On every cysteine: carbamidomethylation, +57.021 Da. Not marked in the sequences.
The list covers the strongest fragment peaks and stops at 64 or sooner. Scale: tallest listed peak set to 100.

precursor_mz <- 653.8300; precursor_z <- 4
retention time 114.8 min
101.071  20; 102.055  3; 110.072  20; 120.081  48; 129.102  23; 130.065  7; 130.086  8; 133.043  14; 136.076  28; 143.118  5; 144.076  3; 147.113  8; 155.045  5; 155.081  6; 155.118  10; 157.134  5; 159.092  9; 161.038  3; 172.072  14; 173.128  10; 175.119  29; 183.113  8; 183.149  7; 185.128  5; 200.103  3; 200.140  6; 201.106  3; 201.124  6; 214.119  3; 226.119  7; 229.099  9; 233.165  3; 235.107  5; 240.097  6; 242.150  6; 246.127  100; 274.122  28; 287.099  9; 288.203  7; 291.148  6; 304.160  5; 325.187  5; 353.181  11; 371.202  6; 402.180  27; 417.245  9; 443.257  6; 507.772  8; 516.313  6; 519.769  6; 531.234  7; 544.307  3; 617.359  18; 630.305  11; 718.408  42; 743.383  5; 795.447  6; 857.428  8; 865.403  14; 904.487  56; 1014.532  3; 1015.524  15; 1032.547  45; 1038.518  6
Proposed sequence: NGDFLPTRLQAQQDAVNIVCHSK picked at isotope +1
Match probability: 0.50
Other possibilities: NGDFLPTRLQAQQ[+0.9840]DAVNIVCHSK, 0.15; NGDFLPTRLQAQ[+0.9840]QDAVNIVCHSK, 0.15; NGDFLPTRLQ[+0.9840]AQQDAVNIVCHSK, 0.10
Source protein: 26S proteasome non-ATPase regulatory subunit 4 (PSMD4, P55036) | Location: 18-40 | Protein's organism: Homo sapiens
Fragment ions (top candidate):
147.113: y_1
371.202: y_3
531.234: y_4
630.305: y_5
743.383: y_6
857.428: y_7
172.072: b_2
287.099: b_3
1014.532: b_9
507.772: b_9++
129.102: y_1-H2O
130.086: y_1-NH3
155.045: b_2-NH3
144.076: a_2
101.071: imm(Q)
110.072: imm(H)
120.081: imm(F)
133.043: imm(C(cam))

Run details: This one is from Homo sapiens. Conditions of this sample: strain: ZR-75-1; material: cultured breast cancer cells; health: breast carcinoma cell line; method: label-free LC-MS/MS, Q Exactive. Proteolysis was carried out with trypsin. Precursor fragmentation: HCD.